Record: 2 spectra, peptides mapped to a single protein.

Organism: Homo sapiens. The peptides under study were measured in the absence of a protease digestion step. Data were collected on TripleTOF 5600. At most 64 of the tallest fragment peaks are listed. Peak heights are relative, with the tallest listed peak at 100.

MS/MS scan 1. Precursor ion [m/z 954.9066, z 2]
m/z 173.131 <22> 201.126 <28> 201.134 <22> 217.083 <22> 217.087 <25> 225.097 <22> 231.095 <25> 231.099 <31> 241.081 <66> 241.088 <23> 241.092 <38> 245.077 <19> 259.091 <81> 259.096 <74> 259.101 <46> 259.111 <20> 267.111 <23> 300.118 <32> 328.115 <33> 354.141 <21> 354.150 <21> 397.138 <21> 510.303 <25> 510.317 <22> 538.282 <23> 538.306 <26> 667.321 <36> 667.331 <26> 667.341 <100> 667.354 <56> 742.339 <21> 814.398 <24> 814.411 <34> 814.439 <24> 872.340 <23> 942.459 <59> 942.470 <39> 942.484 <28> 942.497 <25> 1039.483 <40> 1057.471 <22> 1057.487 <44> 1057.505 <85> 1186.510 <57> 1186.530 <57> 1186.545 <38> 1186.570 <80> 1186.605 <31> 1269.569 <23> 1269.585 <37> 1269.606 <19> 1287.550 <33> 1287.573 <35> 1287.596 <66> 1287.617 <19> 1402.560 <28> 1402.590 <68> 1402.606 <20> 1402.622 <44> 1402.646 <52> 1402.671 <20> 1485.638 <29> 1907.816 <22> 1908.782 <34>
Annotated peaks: 201.13 [b2] | 538.31 [b5] | 667.34 [b6] | 814.41 [b7] | 942.47 [b8] | 1057.49 [b9] | 1186.53 [b10] | 1287.60 [b11] | 1402.61 [b12] | 259.09 [y2-18] | 1039.48 [b9-18] | 1269.57 [b11-18] | 1485.64 [b13-18] | 173.13 [a2] | 510.30 [a5] | 354.14 [int SHE]
Assignment: SLLSHEFQDETDTEEE
Certainty: 99%

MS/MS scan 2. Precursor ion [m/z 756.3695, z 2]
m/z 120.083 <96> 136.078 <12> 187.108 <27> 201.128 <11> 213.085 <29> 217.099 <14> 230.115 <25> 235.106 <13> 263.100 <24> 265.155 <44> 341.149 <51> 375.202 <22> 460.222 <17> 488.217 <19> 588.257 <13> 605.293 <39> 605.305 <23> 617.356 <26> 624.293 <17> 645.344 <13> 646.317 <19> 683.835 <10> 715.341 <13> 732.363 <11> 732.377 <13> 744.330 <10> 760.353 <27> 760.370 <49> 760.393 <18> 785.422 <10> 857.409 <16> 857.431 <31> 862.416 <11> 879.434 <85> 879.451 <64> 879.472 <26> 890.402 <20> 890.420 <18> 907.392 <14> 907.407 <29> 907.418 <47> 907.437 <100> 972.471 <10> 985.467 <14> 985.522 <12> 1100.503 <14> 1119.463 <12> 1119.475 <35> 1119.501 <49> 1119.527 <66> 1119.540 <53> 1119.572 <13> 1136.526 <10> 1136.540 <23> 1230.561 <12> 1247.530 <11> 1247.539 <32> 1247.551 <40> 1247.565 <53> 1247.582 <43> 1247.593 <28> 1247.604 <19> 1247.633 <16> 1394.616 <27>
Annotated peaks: 265.16 [y2] | 605.29 [y5] | 1136.54 [y9] | 263.10 [b2] | 760.37 [b6] | 907.44 [b7] | 1119.53 [b9] | 1247.58 [b10] | 624.29 [b10^2] | 375.20 [y3-18] | 588.26 [y5-17] | 890.42 [b7-17] | 1230.56 [b10-17] | 235.11 [a2] | 732.38 [a6] | 879.45 [a7] | 488.22 [int FPDQ] | 120.08 [imm F]
Assignment: FDLNRNFPDQFV
Certainty: 99%

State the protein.
Carboxypeptidase D (CPD, O75976).

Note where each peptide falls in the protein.
FDLNRNFPDQFV (631-642), SLLSHEFQDETDTEEE (1358-1373).

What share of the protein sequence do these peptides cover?
Of the 1380 residues in the protein, the peptides cover 28, or 2%.